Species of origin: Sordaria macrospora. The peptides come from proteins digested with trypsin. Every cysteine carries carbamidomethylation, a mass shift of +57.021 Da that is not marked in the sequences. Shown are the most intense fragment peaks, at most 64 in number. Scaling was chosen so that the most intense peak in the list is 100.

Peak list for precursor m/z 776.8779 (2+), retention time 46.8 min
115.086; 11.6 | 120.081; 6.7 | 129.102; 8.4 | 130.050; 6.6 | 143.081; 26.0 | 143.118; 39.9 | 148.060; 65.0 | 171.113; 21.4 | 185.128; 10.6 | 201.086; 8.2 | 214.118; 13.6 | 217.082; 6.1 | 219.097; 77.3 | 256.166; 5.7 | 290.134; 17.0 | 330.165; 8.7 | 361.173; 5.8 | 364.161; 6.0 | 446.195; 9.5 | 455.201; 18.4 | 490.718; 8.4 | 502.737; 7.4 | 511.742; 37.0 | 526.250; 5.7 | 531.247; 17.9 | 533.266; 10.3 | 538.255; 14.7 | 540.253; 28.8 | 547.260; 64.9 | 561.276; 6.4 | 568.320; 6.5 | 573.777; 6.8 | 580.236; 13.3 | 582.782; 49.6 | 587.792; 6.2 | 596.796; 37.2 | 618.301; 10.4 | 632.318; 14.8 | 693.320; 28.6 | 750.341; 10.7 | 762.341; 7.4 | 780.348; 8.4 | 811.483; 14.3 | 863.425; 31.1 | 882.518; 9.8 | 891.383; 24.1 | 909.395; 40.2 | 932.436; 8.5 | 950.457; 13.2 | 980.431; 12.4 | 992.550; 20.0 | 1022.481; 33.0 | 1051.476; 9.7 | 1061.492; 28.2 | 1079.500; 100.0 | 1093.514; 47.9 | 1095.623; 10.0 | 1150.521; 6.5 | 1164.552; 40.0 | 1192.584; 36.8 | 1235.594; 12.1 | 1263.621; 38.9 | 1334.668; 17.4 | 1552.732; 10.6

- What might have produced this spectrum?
  AVPEHSELSELAAAE
Estimated probability: 99%
Could also be: nothing close

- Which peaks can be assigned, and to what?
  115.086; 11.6 internal AA-CO | 120.081; 6.7 ? | 129.102; 8.4 ? | 130.050; 6.6 y1-H2O | 143.081; 26.0 internal AA | 143.118; 39.9 a2 | 148.060; 65.0 y1 | 171.113; 21.4 b2 | 185.128; 10.6 internal LA | 201.086; 8.2 y2-H2O | 214.118; 13.6 internal AAA | 217.082; 6.1 internal SE | 219.097; 77.3 y2 | 256.166; 5.7 internal LAA | 290.134; 17.0 y3 | 330.165; 8.7 internal SEL | 361.173; 5.8 y4 | 364.161; 6.0 internal PEH | 446.195; 9.5 ? | 455.201; 18.4 ? | 490.718; 8.4 ? | 502.737; 7.4 ? | 511.742; 37.0 ? | 526.250; 5.7 ? | 531.247; 17.9 b10-H2O++ | 533.266; 10.3 ? | 538.255; 14.7 ? | 540.253; 28.8 b10++ | 547.260; 64.9 ? | 561.276; 6.4 ? | 568.320; 6.5 ? | 573.777; 6.8 ? | 580.236; 13.3 internal PEHSE | 582.782; 49.6 ? | 587.792; 6.2 b11-H2O++ | 596.796; 37.2 b11++ | 618.301; 10.4 ? | 632.318; 14.8 b12++ | 693.320; 28.6 internal PEHSEL | 750.341; 10.7 b7 | 762.341; 7.4 ? | 780.348; 8.4 ? | 811.483; 14.3 ? | 863.425; 31.1 b8 | 882.518; 9.8 ? | 891.383; 24.1 ? | 909.395; 40.2 ? | 932.436; 8.5 ? | 950.457; 13.2 b9 | 980.431; 12.4 ? | 992.550; 20.0 ? | 1022.481; 33.0 ? | 1051.476; 9.7 ? | 1061.492; 28.2 b10-H2O | 1079.500; 100.0 b10 | 1093.514; 47.9 ? | 1095.623; 10.0 ? | 1150.521; 6.5 ? | 1164.552; 40.0 ? | 1192.584; 36.8 b11 | 1235.594; 12.1 ? | 1263.621; 38.9 b12 | 1334.668; 17.4 b13 | 1552.732; 10.6 ?

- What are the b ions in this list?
  b2, b7, b8, b9, b10, b11, b12 and b13.

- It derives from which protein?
  glucokinase (SMACR_01265, A0A8S8ZXR2), residues 721 to 735.